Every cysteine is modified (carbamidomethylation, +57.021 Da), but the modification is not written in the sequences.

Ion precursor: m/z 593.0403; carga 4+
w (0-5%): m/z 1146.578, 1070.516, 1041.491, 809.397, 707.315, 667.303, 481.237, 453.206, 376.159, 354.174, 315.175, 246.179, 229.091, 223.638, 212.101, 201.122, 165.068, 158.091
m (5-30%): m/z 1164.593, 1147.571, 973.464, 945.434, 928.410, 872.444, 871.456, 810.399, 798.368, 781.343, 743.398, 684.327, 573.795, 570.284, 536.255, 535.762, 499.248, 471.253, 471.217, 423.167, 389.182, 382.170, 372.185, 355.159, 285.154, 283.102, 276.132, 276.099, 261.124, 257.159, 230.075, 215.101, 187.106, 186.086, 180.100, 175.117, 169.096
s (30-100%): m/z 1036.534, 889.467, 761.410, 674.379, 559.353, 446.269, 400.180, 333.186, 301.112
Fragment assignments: y1 +R at 175.117, y3 +GT at 333.186, y4 +L at 446.269, y4²⁺ at 223.638, y5 +I at 559.353, y6 +D at 674.379, y7 +S at 761.410, y8 +Q at 889.467, y9 +F at 1036.534, y10 +Q at 1164.593, b2 +VD at 215.101, b5 +GGA at 400.180, b6 +V at 499.248, b7 +A at 570.284, b8 +N at 684.327, b9 +N at 798.368, b10 +F at 945.434, y1-NH3 at 158.091, y3-H2O at 315.175, y7-H2O at 743.398, y8-H2O at 871.456, y8-NH3 at 872.444, y10-H2O at 1146.578, y10-NH3 at 1147.571, y10-H2O²⁺ at 573.795, b5-H2O at 382.170, b6-H2O at 481.237, b8-NH3 at 667.303, b9-NH3 at 781.343, b10-NH3 at 928.410, b11-NH3 at 1041.491, a2 at 187.106, a5 at 372.185, a6 at 471.253, internal-AN at 186.086, internal-NN at 229.091, internal-DGG at 230.075, internal-LM[Oxidation] at 261.124, internal-M[Oxidation]Q at 276.099, internal-QF at 276.132, internal-VAN at 285.154, internal-DGGA at 301.112, internal-NNF at 376.159, internal-LM[Oxidation]Q at 389.182, internal-M[Oxidation]QF at 423.167
Best candidate: VDGGAVANNFLM[Oxidation]QFQSDILGTR
Probability correct: 0.99
Modified residues: oxidation on M12; Formula: C102H161N29O34S; Monoisotopic mass: 2368.1481 Da; Mass error: -6.8 ppm; Intensity explained: 87%; Cleavages seen: 16 of 21; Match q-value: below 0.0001; Observed mass: 2368.132 Da

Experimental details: The protease here was trypsin. Peptides were fragmented with HCD and the spectra were recorded on Orbitrap Fusion Lumos.